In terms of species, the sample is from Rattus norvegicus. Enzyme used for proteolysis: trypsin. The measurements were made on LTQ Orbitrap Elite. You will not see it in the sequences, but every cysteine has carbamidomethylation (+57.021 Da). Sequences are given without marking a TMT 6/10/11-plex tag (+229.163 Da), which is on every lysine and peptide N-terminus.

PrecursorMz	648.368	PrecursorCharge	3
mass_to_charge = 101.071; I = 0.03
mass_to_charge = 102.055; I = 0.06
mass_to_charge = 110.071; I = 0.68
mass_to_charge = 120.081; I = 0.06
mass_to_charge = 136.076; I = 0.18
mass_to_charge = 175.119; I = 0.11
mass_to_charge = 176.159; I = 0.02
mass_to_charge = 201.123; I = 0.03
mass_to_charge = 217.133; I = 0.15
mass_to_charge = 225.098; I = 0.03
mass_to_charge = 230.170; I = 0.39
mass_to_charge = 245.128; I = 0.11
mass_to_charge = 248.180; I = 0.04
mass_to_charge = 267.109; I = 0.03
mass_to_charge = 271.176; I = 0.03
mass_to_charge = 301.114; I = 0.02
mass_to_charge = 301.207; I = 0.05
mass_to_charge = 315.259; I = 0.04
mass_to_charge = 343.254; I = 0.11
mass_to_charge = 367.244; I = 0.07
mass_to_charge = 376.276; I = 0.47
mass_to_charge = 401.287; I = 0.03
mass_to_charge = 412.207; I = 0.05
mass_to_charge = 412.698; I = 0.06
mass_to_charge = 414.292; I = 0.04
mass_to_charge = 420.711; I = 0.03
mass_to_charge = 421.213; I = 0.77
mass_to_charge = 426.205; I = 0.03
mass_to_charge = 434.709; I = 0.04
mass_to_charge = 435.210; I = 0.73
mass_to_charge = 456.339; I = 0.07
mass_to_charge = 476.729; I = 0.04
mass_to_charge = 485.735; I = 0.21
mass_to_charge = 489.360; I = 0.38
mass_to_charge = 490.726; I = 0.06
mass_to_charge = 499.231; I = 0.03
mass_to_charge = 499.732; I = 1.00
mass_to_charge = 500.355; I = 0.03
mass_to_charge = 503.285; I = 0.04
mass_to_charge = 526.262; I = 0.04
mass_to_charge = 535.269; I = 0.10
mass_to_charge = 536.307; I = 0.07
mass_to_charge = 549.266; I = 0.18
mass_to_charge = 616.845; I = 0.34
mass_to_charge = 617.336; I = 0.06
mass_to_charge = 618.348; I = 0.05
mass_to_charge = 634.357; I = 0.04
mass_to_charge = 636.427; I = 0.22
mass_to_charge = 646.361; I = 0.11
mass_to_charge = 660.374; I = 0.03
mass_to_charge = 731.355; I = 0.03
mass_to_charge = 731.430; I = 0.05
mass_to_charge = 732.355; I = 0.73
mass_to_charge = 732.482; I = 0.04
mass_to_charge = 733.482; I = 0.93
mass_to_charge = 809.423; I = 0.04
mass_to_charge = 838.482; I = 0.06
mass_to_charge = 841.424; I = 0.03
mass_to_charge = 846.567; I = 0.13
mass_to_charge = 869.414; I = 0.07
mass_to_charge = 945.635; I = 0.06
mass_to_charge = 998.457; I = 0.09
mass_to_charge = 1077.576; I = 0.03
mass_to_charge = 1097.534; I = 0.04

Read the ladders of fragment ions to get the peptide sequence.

Precursor record: m/z 648.368 | charge 3+ | neutral mass 1942.082 Da.

y ladder, read from the C-terminal end, beginning with water plus a proton (19.018):
y1 376.276: +357.258 = K(+229.16)
y2 489.360: +113.084 = L/I
y3 636.427: +147.067 = F
y4 733.482: +97.055 = P
y5 846.567: +113.085 = L/I
y6 945.635: +99.068 = V
From the final y ion to the full peptide (MH+): 997.45 = an open gap

Beginning at a proton (1.007), read the b ions from the N-terminus:
b1 343.254: +342.247 = L/I with the terminal +229.16
b2 503.285: +160.031 = C(+57.02)
b4 732.355: +229.070 = possibly D + N
b5 869.414: +137.059 = H
b6 998.457: +129.043 = E
b7 1097.534: +99.077 = V

Combined: LC<229.070>HEVLPFLK. These steps give only the mass of each gap. L = Leu or Ile.

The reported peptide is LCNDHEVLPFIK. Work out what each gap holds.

229.070: ND, 229.070 by calculation
Its calculated mass is 1942.075 Da, and the precursor gives 1942.082.

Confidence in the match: confident
Assigned peaks: 376.276 [y1], 489.360 [y2], 636.427 [y3], 733.482 [y4], 367.244 [y4++], 846.567 [y5], 945.635 [y6], 343.254 [b1], 503.285 [b2], 732.355 [b4], 869.414 [b5], 435.210 [b5++], 998.457 [b6], 499.732 [b6++], 1097.534 [b7], 549.266 [b7++], 426.205 [b5-H2O++], 490.726 [b6-H2O++], 315.259 [a1], 841.424 [a5], 217.133 [internal PF-CO], 245.128 [internal PF], 267.109 [internal HE], 102.055 [immonium E], 110.071 [immonium H], 120.081 [immonium F], 230.170 [tag ion]